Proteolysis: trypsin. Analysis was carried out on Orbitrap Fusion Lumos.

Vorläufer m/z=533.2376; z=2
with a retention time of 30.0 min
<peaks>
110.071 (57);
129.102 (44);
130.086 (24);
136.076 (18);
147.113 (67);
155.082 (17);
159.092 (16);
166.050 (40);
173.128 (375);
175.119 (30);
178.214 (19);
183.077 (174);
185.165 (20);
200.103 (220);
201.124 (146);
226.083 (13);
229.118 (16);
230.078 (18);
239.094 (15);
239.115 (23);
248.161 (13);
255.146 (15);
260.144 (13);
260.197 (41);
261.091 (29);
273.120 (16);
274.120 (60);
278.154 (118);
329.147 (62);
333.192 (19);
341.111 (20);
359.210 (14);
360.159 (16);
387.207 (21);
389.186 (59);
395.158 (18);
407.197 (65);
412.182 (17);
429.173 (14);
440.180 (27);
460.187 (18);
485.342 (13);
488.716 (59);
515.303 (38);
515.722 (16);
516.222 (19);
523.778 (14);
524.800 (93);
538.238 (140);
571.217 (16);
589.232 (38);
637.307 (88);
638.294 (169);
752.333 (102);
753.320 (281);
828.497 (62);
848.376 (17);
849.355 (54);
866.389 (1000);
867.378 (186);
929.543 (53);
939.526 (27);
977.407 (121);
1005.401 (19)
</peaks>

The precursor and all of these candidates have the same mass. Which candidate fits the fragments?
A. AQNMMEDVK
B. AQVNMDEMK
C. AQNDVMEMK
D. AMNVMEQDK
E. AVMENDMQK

C
Matched b and y ions: 4 for A, 5 for B, 8 for C, 1 for D and 1 for E.

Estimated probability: 0.99
Peak labels: 129.102 -> y1-H2O, 130.086 -> y1-NH3, 147.113 -> y1, 183.077 -> b2-NH3, 200.103 -> b2, 230.078 -> int. ND, 260.144 -> y2-H2O, 261.091 -> int. ME, 278.154 -> y2, 329.147 -> int. NDV, 360.159 -> int. VME, 389.186 -> y3-H2O, 407.197 -> y3, 429.173 -> b4, 460.187 -> int. NDVM, 488.716 -> y8-H2O++, 538.238 -> y4, 637.307 -> y5, 752.333 -> y6, 849.355 -> y7-NH3, 977.407 -> y8-NH3